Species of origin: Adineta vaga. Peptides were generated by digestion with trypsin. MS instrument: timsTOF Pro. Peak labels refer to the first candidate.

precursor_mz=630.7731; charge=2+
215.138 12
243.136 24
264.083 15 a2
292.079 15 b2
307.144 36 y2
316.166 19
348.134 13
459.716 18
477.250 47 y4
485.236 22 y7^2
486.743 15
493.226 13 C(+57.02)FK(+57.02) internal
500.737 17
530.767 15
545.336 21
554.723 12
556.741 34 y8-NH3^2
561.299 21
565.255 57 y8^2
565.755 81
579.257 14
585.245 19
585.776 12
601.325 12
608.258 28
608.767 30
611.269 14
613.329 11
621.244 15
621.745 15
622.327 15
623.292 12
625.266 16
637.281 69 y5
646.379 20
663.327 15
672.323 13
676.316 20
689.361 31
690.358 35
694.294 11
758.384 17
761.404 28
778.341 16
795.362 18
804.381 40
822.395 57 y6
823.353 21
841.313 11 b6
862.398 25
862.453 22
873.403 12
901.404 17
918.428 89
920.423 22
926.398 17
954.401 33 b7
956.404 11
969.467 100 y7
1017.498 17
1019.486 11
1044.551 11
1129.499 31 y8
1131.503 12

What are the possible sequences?
MC(+57.02)FK(+57.02)C(+57.02)GLC(+57.02)K, probability 0.90

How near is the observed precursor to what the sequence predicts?
Theory gives m/z 630.7714; the error is then +2.6 ppm.

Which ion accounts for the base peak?
The ion y7 accounts for m/z 969.467: the last 7 residues (FKCGLCK), charge 1+.

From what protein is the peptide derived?
LIM zinc-binding domain-containing protein (EDS130_LOCUS13310, A0A814SZD4, Adineta ricciae), residues 34 to 42 (other genes whose proteins hold it: 7).

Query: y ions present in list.
y2, y4, y5, y6, y7 and y8.